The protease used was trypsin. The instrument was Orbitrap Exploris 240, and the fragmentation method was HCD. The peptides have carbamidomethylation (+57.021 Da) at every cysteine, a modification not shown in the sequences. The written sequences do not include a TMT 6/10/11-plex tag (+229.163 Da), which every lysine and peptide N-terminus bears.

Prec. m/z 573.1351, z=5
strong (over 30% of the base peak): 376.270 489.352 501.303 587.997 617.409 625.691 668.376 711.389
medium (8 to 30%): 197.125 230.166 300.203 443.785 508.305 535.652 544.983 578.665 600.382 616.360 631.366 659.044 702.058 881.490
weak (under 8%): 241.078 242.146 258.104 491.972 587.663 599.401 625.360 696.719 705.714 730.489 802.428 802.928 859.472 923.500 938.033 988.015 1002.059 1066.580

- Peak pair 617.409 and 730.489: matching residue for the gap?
  The separation is 113.080, consistent with leucine or isoleucine (L/I) at residue mass 113.084.

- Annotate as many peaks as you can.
    376.270 y1
  489.352 y2
  617.409 y3
  730.489 y4
  443.785 b4++
  508.305 b5++
  501.303 b7+++
  544.983 b8+++
  881.490 b9++
  587.997 b9+++
  938.033 b10++
  625.691 b10+++
  1002.059 b11++
  668.376 b11+++
  1066.580 b12++
  711.389 b12+++
  599.401 y3-H2O
  600.382 y3-NH3
  242.146 internal-LQ
  258.104 internal-QE
  230.166 whole tag

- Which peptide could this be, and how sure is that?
  * ALKDEEKMELQEIQLK: almost certain

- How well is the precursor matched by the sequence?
  The m/z should be 573.1424 in theory, so the error is -12.7 ppm.

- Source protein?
  Tropomyosin alpha-3 chain (Tpm3, P21107), residues 135 to 150 (other genes whose proteins hold it: 1).

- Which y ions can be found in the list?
  y1, y2, y3 and y4.